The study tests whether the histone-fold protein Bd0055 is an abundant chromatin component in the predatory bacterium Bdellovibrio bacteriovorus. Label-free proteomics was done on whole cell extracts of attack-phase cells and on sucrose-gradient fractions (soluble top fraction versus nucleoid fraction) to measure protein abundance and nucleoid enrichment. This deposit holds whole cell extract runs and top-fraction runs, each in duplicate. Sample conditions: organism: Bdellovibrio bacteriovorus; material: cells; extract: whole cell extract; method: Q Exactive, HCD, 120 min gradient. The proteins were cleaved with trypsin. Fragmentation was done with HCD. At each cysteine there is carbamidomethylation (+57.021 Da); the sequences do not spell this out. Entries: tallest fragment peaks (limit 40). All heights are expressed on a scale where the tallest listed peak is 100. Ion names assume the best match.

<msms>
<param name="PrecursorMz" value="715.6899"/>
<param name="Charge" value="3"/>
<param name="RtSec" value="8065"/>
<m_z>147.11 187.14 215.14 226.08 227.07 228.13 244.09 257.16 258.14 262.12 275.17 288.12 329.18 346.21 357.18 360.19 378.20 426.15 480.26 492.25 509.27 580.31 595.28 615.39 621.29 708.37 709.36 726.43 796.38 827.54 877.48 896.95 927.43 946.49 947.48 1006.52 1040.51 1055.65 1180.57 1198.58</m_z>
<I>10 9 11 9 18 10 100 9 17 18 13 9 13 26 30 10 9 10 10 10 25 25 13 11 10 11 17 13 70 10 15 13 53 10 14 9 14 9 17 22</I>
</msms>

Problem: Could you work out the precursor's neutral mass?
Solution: Result 2144.048 Da; calc: (m/z − 1.00728) × 3.

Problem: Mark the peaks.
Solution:
- y1 +K, 147.11
- y2 +Q, 275.17
- y3 +A, 346.21
- y4 +Y, 509.27
- y5 +A, 580.31
- y6 +E, 709.36
- y7 +S, 796.38
- y8 +M, 927.43
- y9 +L, 1040.51
- y11 +GT, 1198.58
- b2 +DQ, 244.09
- b3 +L, 357.18
- b5 +YT, 621.29
- b8 +LNV, 947.48
- y2-H2O, 257.16
- y2-NH3, 258.14
- y4-NH3, 492.25
- y11-H2O, 1180.57
- y18-H2O++, 1006.52
- b2-H2O, 226.08
- b2-NH3, 227.07
- a3, 329.18
- internal-TL-CO, 187.14
- internal-TL, 215.14
- internal-LN, 228.13
- internal-SEA, 288.12
- internal-LYT-H2O, 360.19
- internal-LYT, 378.20

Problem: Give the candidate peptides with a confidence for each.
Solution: DQLYTLNVGTLMSEAYAQK
P(correct): 0.99

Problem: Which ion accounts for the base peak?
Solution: Identity of m/z 244.09: b2 - the first 2 residues (DQ), charge 1+.